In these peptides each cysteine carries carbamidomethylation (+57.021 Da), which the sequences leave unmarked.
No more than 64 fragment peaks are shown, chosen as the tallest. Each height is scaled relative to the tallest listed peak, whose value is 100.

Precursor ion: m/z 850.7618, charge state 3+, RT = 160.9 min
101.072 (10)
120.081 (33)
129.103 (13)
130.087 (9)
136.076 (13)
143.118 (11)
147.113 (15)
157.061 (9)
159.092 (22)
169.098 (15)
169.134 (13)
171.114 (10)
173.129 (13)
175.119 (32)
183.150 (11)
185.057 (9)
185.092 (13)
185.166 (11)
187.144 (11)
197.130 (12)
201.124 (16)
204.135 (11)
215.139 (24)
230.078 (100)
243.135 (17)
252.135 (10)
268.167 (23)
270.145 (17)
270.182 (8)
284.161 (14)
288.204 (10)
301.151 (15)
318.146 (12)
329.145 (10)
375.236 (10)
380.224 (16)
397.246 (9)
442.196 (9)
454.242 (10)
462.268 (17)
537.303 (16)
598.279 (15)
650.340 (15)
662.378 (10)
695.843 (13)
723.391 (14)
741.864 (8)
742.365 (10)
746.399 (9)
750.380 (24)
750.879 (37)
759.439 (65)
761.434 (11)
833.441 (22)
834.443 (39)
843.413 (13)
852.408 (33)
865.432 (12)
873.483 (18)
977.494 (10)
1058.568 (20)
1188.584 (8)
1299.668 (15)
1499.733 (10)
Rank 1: N[Deamidated]NVPATPVAWPSQEGQNPSLSSIR, 60%; else NN[Deamidated]VPATPVAWPSQEGQNPSLSSIR, 40%
Source protein: Carbamoyl-phosphate synthase [ammonia], mitochondrial (CPS1, P31327); Neutral mass: 2549.264 Da
Identified fragments for the leading candidate: 175.119: y1 +R, 288.204: y2 +I, 375.236: y3 +S, 462.268: y4 +S, 662.378: y6 +SL, 759.439: y7 +P, 380.224: y7 2+, 873.483: y8 +N, 1058.568: y10 +GQ, 1499.733: y14, 750.380: y14 2+, 843.413: y15 2+ +W, 230.078: b2 +N[Deamidated]N, 329.145: b3 +V, 598.279: b6 +PAT, 865.432: b9 +PVA, 741.864: y14-NH3 2+, 301.151: a3, 252.135: int. PAT-H2O, 268.167: int. VPA, 270.145: int. PAT, 442.196: int. PSQE, 537.303: int. PATPVA, 101.072: imm. Q, 159.092: imm. W, 742.365: y14-NH3 2+ isotope, 750.879: y14 2+ isotope

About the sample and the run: Biological source: Homo sapiens. The sample: method: Q Exactive, LC-MS/MS. The technique used to fragment the peptides was HCD.